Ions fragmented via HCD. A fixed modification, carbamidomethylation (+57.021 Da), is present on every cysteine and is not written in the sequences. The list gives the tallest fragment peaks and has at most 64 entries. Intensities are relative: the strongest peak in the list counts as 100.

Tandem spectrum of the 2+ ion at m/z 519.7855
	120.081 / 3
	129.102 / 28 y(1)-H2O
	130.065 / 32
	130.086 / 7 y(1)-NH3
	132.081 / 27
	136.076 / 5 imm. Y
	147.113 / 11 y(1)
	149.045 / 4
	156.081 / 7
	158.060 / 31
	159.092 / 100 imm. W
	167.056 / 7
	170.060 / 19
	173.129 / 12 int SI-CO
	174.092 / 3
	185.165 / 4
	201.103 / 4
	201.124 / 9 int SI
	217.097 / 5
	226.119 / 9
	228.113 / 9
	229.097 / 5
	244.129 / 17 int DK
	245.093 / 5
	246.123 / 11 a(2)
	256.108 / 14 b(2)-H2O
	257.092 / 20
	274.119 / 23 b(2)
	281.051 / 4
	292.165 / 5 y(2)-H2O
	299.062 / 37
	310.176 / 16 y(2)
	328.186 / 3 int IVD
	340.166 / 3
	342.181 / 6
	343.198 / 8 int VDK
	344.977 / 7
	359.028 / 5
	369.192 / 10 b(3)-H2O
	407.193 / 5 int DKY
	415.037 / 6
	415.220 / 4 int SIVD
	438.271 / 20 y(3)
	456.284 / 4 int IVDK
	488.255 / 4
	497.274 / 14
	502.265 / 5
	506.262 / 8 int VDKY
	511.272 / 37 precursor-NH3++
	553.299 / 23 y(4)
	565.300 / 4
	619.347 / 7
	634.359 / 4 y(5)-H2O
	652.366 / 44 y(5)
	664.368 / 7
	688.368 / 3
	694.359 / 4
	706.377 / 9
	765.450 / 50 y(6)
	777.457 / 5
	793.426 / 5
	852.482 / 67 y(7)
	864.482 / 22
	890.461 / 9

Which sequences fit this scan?
1. WSIVDKYK, probability 99%